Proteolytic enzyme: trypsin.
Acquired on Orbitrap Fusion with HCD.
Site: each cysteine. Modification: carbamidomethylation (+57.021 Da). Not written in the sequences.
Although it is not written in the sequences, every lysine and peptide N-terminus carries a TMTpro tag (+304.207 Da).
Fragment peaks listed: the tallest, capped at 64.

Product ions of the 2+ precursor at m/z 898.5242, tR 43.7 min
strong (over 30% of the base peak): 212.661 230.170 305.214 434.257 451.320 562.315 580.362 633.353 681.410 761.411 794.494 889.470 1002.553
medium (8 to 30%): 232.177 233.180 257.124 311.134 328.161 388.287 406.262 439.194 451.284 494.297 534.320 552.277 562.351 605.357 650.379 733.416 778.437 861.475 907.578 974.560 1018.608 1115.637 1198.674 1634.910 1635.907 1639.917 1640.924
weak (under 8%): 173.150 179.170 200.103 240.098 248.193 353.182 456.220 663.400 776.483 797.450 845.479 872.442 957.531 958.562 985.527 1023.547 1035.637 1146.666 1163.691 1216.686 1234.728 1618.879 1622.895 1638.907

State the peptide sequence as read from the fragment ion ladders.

From precursor m/z 898.5242 and charge 2+, the neutral mass comes to 1795.034 Da.

y ladder, read from the C-terminal end, beginning with water plus a proton (19.018):
y1 451.320: +432.302 = K(+304.21)
y2 580.362: +129.042 = E
y3 681.410: +101.048 = T
y4 794.494: +113.084 = L/I
y5 907.578: +113.084 = L/I
y6 1035.637: +128.059 = Q
y7 1163.691: +128.054 = Q
y8 1234.728: +71.037 = A
MH+ - last y ion: 561.31 = possibly A + W, or E + Q, after taking off the terminal +304.21 (order not shown)

b series, reading in from the N-terminus, initial value a proton (1.007):
b1 434.257: +433.250 = E with the terminal +304.21
b2 562.315: +128.058 = Q
b3 633.353: +71.038 = A
b4 761.411: +128.058 = Q
b5 889.470: +128.059 = Q
b6 1002.553: +113.083 = L/I
b7 1115.637: +113.084 = L/I
b8 1216.686: +101.049 = T
The whole peptide (MH+ - H2O) lies 561.34 above the last b ion, matching possibly E + K(+304.21) (order not shown)

The assignment is EQAQQILTEK, and calculation gives its mass as 1795.034 Da. These steps cannot tell L from I.

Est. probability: 99%
Matched peaks:
889.47 → b5
434.26 → b1
451.32 → y1
562.32 → b2
761.41 → b4
681.41 → y3
1002.55 → b6
794.49 → y4
633.35 → b3
305.21 → whole tag
580.36 → y2
406.26 → a1
1115.64 → b7
907.58 → y5
605.36 → a3
534.32 → a2
861.48 → a5
974.56 → a6
328.16 → int(QAQ)
733.42 → a4
1198.67 → b8-18
562.35 → y2-18
257.12 → int(QQ)
1018.61 → y6-17
1035.64 → y6
1234.73 → y8
1216.69 → b8
776.48 → y4-18
872.44 → b5-17
456.22 → int(QAQQ)
200.10 → int(QA)
985.53 → b6-17
1163.69 → y7
1146.67 → y7-17
663.40 → y3-18